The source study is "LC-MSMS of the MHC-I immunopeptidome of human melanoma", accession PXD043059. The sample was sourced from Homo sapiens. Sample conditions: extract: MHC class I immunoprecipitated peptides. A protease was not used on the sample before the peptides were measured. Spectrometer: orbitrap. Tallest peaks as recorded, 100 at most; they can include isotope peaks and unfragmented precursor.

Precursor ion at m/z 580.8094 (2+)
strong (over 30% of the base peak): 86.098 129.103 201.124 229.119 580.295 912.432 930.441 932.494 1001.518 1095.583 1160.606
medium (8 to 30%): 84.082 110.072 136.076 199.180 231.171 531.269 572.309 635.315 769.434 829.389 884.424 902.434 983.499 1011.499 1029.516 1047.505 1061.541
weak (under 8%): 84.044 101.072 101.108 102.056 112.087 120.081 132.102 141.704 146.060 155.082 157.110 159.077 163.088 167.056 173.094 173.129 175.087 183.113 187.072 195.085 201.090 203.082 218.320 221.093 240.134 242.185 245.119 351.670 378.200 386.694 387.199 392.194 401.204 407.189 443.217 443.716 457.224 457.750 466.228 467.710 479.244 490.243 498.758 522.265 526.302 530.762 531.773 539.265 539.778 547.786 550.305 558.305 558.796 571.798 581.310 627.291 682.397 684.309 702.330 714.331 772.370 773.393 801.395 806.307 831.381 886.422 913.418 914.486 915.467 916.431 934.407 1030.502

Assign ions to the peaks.
y(1) +I (132.102), y(2) +V (231.171), y(5) +HGT (526.302), y(6) +R (682.397), y(7) +S (769.434), y(8) +Y (932.494), y(9) +E (1061.541), y(9) 2+ (531.269), b(2) +VE (229.119), b(5) +YSR (635.315), b(6) +H (772.370), b(6) 2+ (386.694), b(7) +G (829.389), b(8) +T (930.441), b(9) +V (1029.516), y(8)-H2O (914.486), y(8)-NH3 (915.467), y(8)-H2O 2+ (457.750), y(9)-H2O 2+ (522.265), b(8)-H2O (912.432), b(8)-NH3 (913.418), b(9)-H2O (1011.499), a(2) (201.124), a(9) (1001.518), prec-H2O 2+ (571.798), prec (1160.606), GT internal (159.077), Imm-E-H2O (84.044), Imm-L/I (86.098), Imm-E (102.056), Imm-H (110.072), Imm-R-NH3 (112.087), Imm-Y (136.076), y(9) 2+ isotope (531.773)

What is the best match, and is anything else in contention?
VEYSRHGTVI, very high

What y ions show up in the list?
y1, y2, y5, y6, y7, y8 and y9.

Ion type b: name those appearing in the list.
b2, b5, b6, b7, b8 and b9.

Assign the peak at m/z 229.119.
Ion: b(2). m/z: 229.119. Corresponds to the first 2 residues (VE), charge 1+.

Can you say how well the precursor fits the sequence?
The computed m/z is 580.8066; the error is therefore +4.9 ppm.